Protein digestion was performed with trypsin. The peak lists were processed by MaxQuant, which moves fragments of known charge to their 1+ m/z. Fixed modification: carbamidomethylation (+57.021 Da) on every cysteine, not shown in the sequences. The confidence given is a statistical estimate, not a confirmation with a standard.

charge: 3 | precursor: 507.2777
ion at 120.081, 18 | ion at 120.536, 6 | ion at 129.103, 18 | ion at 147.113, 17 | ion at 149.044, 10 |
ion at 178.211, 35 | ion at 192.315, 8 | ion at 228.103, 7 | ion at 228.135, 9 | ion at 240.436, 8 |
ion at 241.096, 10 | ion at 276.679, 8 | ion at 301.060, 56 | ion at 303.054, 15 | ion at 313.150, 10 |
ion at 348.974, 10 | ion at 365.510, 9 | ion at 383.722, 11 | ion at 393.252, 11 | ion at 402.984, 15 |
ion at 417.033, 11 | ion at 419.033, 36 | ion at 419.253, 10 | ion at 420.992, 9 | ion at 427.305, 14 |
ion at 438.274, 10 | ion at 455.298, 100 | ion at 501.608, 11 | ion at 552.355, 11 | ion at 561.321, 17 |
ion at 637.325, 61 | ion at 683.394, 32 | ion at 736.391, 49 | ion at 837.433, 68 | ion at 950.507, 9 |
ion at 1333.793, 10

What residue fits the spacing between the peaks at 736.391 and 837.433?
Difference 101.042, in line with threonine (T) (residue mass 101.048).

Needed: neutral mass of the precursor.
Neutral mass: 1518.811 Da; formula: (m/z − 1.00728) × 3.

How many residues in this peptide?
13 residues.

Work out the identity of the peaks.
147.113 → y1 +K
393.252 → y3 +FV
637.325 → y5 +ED
736.391 → y6 +V
837.433 → y7 +T
455.298 → b4
552.355 → b5 +P
276.679 → b5(2+)
683.394 → b6 +M
129.103 → y1-H2O
438.274 → b4-NH3
383.722 → b7-H2O(2+)
427.305 → a4
501.608 → parent-NH3(3+)
228.135 → internal LN
120.081 → imm F

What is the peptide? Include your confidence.
  KLNVPMTVEDFVK (0.99)

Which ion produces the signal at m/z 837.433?
The signal at m/z 837.433 is annotated y7: the last 7 residues (TVEDFVK), charge 1+.